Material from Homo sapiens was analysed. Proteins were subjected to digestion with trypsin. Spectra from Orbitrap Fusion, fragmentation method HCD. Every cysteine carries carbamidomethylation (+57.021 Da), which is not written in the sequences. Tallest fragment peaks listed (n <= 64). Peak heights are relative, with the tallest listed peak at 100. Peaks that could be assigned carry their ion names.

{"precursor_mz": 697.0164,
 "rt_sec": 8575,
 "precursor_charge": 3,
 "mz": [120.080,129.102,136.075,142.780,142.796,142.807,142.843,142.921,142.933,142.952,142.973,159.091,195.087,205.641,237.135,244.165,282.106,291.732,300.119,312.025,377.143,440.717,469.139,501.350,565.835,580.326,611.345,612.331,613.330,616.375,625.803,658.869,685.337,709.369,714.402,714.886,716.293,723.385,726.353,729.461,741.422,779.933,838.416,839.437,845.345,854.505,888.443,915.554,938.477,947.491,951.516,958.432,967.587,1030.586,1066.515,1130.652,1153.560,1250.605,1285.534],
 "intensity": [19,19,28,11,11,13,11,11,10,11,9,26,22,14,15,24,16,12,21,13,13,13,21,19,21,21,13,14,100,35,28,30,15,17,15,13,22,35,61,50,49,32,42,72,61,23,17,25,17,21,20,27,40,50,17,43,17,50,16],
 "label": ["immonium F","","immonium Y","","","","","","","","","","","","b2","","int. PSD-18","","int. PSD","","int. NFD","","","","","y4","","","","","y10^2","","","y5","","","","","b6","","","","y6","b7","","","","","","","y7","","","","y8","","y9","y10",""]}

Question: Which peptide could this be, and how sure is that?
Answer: HVINFDLPSDIEEYVHR(+6) - 0.99